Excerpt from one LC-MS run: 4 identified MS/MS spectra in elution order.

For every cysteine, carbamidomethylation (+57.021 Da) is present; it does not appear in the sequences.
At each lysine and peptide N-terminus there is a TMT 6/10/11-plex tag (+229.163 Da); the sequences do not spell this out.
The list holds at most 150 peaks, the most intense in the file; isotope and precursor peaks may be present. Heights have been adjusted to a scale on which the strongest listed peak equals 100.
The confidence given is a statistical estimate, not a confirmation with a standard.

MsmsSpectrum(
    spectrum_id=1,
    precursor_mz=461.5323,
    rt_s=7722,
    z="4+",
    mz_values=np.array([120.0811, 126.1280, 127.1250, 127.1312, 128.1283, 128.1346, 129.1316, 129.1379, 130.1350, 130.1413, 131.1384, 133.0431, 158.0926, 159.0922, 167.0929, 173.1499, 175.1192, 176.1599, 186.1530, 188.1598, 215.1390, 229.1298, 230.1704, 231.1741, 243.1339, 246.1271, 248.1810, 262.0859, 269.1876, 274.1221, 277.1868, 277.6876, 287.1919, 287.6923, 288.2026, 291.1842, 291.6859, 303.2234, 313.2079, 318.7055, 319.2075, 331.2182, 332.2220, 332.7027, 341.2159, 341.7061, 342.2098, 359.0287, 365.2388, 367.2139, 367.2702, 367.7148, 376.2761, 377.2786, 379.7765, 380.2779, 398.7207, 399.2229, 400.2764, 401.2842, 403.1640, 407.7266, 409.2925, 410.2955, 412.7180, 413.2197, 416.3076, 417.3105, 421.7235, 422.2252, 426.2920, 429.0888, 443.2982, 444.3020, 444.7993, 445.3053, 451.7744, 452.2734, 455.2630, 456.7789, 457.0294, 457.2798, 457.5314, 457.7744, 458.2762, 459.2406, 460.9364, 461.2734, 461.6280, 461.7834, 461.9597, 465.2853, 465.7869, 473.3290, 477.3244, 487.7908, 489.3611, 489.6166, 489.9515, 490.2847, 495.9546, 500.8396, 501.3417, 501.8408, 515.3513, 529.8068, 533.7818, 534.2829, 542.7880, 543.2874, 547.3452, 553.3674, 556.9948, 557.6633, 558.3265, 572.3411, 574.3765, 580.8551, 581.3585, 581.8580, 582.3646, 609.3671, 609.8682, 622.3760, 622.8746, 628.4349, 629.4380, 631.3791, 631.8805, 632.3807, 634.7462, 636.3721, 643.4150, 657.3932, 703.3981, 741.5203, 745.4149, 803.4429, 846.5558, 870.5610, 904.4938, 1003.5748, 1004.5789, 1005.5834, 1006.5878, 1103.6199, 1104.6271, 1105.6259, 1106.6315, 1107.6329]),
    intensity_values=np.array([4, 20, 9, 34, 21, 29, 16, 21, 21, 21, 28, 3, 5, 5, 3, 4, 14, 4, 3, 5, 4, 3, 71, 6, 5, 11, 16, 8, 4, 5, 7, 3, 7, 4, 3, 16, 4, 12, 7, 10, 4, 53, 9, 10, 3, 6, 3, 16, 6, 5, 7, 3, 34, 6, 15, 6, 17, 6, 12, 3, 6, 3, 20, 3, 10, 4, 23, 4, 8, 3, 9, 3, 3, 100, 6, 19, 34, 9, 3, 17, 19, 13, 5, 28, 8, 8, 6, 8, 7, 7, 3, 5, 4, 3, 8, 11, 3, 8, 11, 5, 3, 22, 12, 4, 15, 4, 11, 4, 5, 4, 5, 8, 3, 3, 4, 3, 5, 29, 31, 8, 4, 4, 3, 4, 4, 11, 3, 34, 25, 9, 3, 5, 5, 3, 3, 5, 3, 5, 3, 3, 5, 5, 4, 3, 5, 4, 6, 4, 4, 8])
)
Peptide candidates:
  TLHTCLELLRK at M+1 [near certain, 99%]
Molecular formula: C76[13C]8H146N20[15N]2O21S
Calculated monoisotopic mass: 1841.0963 Da
From protein: Double-strand break repair protein MRE11 (MRE11, P49959)
Order taken from the database: L6-E7, L8-R10
Assigned peaks: tag reporter = 126.13, tag reporter = 127.13, tag reporter = 127.13, tag reporter = 128.13, tag reporter = 128.13, tag reporter = 129.13, tag reporter = 129.14, tag reporter = 130.14, tag reporter = 130.14, tag reporter = 131.14, imm. C(cam) = 133.04, internal LE-CO = 215.14, intact tag = 230.17, intact tag 13C = 231.17, internal LE = 243.13, internal CL-CO = 246.13, internal TC = 262.09, internal CL = 274.12, b3(2+) = 291.18, b3(2+) 13C = 291.69, a1 = 303.22, b1 = 331.22, b1 13C = 332.22, b4-H2O(2+) = 332.70, b4(2+) = 341.71, b4(2+) 13C = 342.21, y1 = 376.28, y1 13C = 377.28, y4(2+) = 379.78, y4(2+) 13C = 380.28, internal CLE = 403.16, b5-H2O(2+) = 412.72, b5-H2O(2+) 13C = 413.22, a2 = 416.31, a2 13C = 417.31, b5(2+) = 421.72, b5(2+) 13C = 422.23, b2-H2O = 426.29, b2 = 444.30, b2 13C = 445.31, precursor-H2O(4+) = 456.78, precursor-NH3(4+) = 457.03, precursor-NH3(4+) 13C = 457.28, precursor-NH3(4+) 13C2 = 457.53, b10(3+) = 489.62, b10(3+) 13C = 489.95, b10(3+) 13C2 = 490.28, y6(2+) = 500.84, y6(2+) 13C = 501.34, y6(2+) 13C2 = 501.84, y2-NH3 = 515.35, b7-H2O(2+) = 533.78, b7-H2O(2+) 13C = 534.28, b7(2+) = 542.79, b7(2+) 13C = 543.29, a3 = 553.37, y7-NH3(2+) = 572.34, y7(2+) = 580.86, b3 = 581.36, b3 13C = 582.36, y8-H2O(2+) = 622.38, y8-H2O(2+) 13C = 622.87, y3-NH3 = 628.43, y3-NH3 13C = 629.44, y8(2+) = 631.38, y8(2+) 13C = 631.88, y8(2+) 13C2 = 632.38, y4-NH3 = 741.52, y5-NH3 = 870.56

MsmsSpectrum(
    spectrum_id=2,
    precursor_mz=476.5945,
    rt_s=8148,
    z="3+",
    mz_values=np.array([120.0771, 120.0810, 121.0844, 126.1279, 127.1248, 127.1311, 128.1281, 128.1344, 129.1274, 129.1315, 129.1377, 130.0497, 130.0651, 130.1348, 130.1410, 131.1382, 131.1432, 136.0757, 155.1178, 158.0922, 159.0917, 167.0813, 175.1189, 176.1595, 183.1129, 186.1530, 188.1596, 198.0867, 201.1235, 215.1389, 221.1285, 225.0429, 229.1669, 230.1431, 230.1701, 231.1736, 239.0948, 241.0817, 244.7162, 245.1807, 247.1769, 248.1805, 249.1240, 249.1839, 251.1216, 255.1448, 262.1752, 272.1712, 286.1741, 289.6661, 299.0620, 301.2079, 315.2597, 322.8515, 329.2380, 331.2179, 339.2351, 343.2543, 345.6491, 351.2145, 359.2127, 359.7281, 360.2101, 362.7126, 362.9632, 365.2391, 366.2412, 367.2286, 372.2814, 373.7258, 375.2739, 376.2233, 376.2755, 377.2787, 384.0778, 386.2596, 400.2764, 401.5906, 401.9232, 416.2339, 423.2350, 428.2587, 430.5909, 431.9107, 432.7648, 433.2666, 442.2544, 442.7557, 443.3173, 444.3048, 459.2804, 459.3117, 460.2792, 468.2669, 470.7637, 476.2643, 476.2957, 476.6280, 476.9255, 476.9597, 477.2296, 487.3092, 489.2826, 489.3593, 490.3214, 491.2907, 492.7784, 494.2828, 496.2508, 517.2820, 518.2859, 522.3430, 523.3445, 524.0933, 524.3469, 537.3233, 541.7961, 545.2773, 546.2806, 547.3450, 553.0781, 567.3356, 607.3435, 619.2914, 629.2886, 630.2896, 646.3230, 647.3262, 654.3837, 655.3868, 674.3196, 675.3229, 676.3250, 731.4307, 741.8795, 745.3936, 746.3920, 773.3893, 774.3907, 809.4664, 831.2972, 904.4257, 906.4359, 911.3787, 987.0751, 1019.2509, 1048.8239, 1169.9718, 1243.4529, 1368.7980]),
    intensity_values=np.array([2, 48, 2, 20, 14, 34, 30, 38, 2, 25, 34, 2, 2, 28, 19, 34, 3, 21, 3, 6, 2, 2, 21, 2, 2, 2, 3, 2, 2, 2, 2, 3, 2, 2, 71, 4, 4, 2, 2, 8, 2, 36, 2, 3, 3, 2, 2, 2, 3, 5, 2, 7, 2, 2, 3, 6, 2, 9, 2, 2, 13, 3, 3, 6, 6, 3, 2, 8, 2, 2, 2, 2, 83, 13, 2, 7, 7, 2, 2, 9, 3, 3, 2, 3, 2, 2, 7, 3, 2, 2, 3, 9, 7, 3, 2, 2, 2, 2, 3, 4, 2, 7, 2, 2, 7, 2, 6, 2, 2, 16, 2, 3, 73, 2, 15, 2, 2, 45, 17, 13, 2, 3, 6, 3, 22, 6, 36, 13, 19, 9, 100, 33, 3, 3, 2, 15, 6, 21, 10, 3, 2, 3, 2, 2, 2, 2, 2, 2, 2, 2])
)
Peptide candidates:
  EGEEVMFK at M+1 [near certain, 99%]
Molecular formula: C58[13C]8H105N11[15N]2O19S
Calculated monoisotopic mass: 1425.7579 Da
From protein: Cytoplasmic dynein 1 heavy chain 1 (DYNC1H1, Q14204)
Order taken from the database: none
Assigned peaks: imm. F = 120.08, imm. F 13C = 121.08, tag reporter = 126.13, tag reporter = 127.12, tag reporter = 127.13, tag reporter = 128.13, tag reporter = 128.13, tag reporter = 129.13, tag reporter = 129.13, tag reporter = 129.14, tag reporter = 130.13, tag reporter = 130.14, tag reporter = 131.14, tag reporter = 131.14, intact tag = 230.17, intact tag 13C = 231.17, y2(2+) = 262.18, a1 = 331.22, b1 = 359.21, y1 = 376.28, y1 13C = 377.28, b2 = 416.23, a3 = 517.28, a3 13C = 518.29, y2 = 523.34, y2 13C = 524.35, b3 = 545.28, b3 13C = 546.28, a4 = 646.32, a4 13C = 647.33, y3 = 654.38, y3 13C = 655.39, b4 = 674.32, b4 13C = 675.32, b4 13C2 = 676.33, a5 = 745.39, a5 13C = 746.39, b5 = 773.39, b5 13C = 774.39, b6 = 904.43

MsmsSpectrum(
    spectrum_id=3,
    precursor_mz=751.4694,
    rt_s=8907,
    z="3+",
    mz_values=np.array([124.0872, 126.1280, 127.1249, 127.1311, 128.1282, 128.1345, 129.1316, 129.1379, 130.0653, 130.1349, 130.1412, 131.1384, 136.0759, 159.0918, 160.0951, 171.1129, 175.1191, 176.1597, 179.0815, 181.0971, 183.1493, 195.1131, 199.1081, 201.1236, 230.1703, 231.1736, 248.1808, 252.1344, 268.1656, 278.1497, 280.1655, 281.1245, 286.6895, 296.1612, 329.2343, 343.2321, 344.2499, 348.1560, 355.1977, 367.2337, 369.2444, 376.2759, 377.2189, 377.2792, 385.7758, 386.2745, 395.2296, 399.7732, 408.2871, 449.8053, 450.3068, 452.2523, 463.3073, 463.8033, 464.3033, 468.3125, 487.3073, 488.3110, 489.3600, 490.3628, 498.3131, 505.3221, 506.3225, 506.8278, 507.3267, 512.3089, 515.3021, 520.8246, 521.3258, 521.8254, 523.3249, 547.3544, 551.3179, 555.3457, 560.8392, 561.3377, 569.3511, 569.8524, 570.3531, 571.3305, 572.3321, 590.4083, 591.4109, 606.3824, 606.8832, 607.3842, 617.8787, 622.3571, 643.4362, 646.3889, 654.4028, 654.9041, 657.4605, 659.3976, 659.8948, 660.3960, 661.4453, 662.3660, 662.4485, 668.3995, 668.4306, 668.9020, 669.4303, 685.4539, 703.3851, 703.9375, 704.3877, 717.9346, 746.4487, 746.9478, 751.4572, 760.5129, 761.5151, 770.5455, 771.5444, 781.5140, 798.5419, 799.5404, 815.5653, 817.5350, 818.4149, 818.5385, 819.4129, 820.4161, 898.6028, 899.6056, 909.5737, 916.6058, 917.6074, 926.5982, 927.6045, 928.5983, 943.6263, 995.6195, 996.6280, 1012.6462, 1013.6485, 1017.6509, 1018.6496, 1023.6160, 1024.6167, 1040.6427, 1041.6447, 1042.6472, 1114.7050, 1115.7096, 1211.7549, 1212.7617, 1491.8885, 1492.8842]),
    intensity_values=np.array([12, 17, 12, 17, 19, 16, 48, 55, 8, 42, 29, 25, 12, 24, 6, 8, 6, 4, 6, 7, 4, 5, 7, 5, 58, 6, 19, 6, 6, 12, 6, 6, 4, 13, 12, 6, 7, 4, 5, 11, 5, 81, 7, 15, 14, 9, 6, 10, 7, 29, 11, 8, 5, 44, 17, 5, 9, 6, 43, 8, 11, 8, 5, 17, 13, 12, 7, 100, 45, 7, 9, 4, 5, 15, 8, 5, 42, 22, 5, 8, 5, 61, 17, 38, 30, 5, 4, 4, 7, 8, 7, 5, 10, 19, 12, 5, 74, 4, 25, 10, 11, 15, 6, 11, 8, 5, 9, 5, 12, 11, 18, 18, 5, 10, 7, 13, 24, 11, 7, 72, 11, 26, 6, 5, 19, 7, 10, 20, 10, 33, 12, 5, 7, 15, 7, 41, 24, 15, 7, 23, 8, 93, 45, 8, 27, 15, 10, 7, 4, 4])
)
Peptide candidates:
  RVSLLQNPPTVGVATLK at M+1 [near certain, 99%]
Molecular formula: C96[13C]8H181N25[15N]2O27
Calculated monoisotopic mass: 2250.3829 Da
From protein: V-set and immunoglobulin domain-containing protein 2 (VSIG2, Q96IQ7)
Order taken from the database: R1-S3
Assigned peaks: tag reporter = 126.13, tag reporter = 127.12, tag reporter = 127.13, tag reporter = 128.13, tag reporter = 128.13, tag reporter = 129.13, tag reporter = 129.14, tag reporter = 130.13, tag reporter = 130.14, tag reporter = 131.14, internal VA = 171.11, internal PT-H2O = 181.10, internal PP = 195.11, internal PT = 199.11, internal SL = 201.12, intact tag = 230.17, intact tag 13C = 231.17, internal PPT-H2O = 278.15, b3(2+) = 286.69, internal PPT = 296.16, b4(2+) = 343.23, internal PTVG = 355.20, y1 = 376.28, y1 13C = 377.28, internal PPTV = 395.23, b5(2+) = 399.77, internal PPTVG = 452.25, b6(2+) = 463.80, b6(2+) 13C = 464.30, b2-NH3 = 468.31, y2 = 489.36, y2 13C = 490.36, b7-NH3(2+) = 512.31, b7(2+) = 520.82, b7(2+) 13C = 521.33, b7(2+) 13C2 = 521.83, internal PPTVGV = 551.32, b3-NH3 = 555.35, b8-NH3(2+) = 560.84, b8-NH3(2+) 13C = 561.34, b8(2+) = 569.35, b8(2+) 13C = 569.85, b8(2+) 13C2 = 570.35, y3 = 590.41, y3 13C = 591.41, y10(2+) = 606.38, y10(2+) 13C = 606.88, y10(2+) 13C2 = 607.38, b9(2+) = 617.88, y4-H2O = 643.44, y11-H2O(2+) = 654.40, y11-H2O(2+) 13C = 654.90, a4 = 657.46, b10-H2O(2+) = 659.40, b10-H2O(2+) 13C = 659.89, b10-H2O(2+) 13C2 = 660.40, y4 = 661.45, y4 13C = 662.45, b10(2+) = 668.40, b4-NH3 = 668.43, b10(2+) 13C = 668.90, b4-NH3 13C = 669.43, b4 = 685.45, b11(2+) = 717.93, b12(2+) = 746.45, b12(2+) 13C = 746.95, y5 = 760.51, y5 13C = 761.52, a5 = 770.55, a5 13C = 771.54, b5-NH3 = 781.51, b5 = 798.54, b5 13C = 799.54, y6 = 817.54, y6 13C = 818.54, a6 = 898.60, a6 13C = 899.61, b6-NH3 = 909.57, y7 = 916.61, y7 13C = 917.61, b6 = 926.60, b6 13C = 927.60, a7 = 1012.65, a7 13C = 1013.65, y8 = 1017.65, y8 13C = 1018.65, b7-NH3 = 1023.62, b7-NH3 13C = 1024.62, b7 = 1040.64, b7 13C = 1041.64, b7 13C2 = 1042.65, y9 = 1114.71, y9 13C = 1115.71, y10 = 1211.75, y10 13C = 1212.76, b12 = 1491.89, b12 13C = 1492.88

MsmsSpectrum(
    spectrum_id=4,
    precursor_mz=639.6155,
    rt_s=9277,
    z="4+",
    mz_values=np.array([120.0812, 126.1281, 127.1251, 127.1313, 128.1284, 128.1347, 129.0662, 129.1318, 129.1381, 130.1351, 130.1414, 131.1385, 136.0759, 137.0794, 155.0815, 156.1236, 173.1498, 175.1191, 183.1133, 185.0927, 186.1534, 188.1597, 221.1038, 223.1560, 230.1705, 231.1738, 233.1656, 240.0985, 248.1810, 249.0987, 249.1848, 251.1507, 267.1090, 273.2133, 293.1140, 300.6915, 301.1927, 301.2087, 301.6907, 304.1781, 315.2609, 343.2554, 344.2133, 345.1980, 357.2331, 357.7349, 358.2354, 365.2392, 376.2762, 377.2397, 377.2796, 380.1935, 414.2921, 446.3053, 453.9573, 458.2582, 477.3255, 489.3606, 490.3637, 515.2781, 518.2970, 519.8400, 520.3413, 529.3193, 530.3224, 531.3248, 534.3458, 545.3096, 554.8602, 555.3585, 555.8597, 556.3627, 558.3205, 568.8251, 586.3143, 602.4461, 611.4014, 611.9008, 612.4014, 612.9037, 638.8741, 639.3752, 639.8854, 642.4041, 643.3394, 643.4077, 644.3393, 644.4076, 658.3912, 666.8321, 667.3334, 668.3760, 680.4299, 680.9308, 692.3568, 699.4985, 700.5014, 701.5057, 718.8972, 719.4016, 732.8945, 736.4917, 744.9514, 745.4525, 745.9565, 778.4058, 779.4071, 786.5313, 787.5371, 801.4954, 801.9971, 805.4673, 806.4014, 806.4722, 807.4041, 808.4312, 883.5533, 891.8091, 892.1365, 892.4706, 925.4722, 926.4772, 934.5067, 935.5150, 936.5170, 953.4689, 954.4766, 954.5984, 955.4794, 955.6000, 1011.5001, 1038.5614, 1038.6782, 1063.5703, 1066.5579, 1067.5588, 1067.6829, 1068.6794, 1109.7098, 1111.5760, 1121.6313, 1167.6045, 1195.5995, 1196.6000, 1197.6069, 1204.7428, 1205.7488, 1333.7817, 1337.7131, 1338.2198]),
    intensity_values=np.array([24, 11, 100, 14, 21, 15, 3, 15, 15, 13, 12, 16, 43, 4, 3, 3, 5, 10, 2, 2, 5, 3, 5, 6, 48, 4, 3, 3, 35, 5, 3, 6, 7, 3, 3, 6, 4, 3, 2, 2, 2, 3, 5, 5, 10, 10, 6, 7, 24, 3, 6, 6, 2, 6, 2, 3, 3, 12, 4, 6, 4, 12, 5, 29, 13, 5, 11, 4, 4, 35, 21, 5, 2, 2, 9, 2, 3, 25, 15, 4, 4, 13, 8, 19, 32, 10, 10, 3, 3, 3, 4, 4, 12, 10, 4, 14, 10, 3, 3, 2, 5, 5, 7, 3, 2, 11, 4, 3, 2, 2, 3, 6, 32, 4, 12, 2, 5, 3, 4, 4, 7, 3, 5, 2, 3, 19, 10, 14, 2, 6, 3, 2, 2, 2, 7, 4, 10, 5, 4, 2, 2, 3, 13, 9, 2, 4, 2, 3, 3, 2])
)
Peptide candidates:
  NNGAGYFLEHLAFKGTK at M+1 [near certain, 99%]
Molecular formula: C110[13C]12H187N26[15N]3O30
Calculated monoisotopic mass: 2553.4312 Da
From protein: Cytochrome b-c1 complex subunit 1, mitochondrial (UQCRC1, P31930)
Order taken from the database: none
Assigned peaks: imm. F = 120.08, tag reporter = 126.13, tag reporter = 127.13, tag reporter = 127.13, tag reporter = 128.13, tag reporter = 128.13, internal GA = 129.07, tag reporter = 129.13, tag reporter = 129.14, tag reporter = 130.14, tag reporter = 130.14, tag reporter = 131.14, imm. Y = 136.08, imm. Y 13C = 137.08, internal HL-CO = 223.16, intact tag = 230.17, intact tag 13C = 231.17, internal EH-H2O = 249.10, internal HL = 251.15, internal EH = 267.11, b1 = 344.21, y1 = 376.28, y1 13C = 377.28, internal LEH = 380.19, y4(2+) = 446.31, y8(3+) = 453.96, b2 = 458.26, y2 = 477.33, b3 = 515.28, y5(2+) = 519.84, y5(2+) 13C = 520.34, y3 = 534.35, y6(2+) = 555.36, y6(2+) 13C = 555.86, y6(2+) 13C2 = 556.36, a4 = 558.32, b4 = 586.31, y7(2+) = 611.90, y7(2+) 13C = 612.40, y7(2+) 13C2 = 612.90, b5 = 643.34, b5 13C = 644.34, b10(2+) = 666.83, b10(2+) 13C = 667.33, y8(2+) = 680.43, y8(2+) 13C = 680.93, y9(2+) = 744.95, y9(2+) 13C = 745.45, y9(2+) 13C2 = 745.96, a6 = 778.41, a6 13C = 779.41, y10(2+) = 801.50, y10(2+) 13C = 802.00, b6 = 806.40, b6 13C = 807.40, a7 = 925.47, a7 13C = 926.48, b7 = 953.47, b7 13C = 954.48, b7 13C2 = 955.48, a8 = 1038.56, y5 = 1038.68, b8 = 1066.56, b8 13C = 1067.56, y6 = 1109.71, a9 = 1167.60, b9 = 1195.60, b9 13C = 1196.60, b9 13C2 = 1197.61

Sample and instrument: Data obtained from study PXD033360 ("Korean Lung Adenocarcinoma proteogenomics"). Sampled organism(s): Homo sapiens. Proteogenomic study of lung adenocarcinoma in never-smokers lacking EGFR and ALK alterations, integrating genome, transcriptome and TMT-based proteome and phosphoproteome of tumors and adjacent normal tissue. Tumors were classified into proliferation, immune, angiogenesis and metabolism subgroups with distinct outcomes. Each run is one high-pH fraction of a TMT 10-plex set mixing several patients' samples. Proteolytic enzyme: trypsin. Fragmentation by HCD; spectra measured on Q Exactive.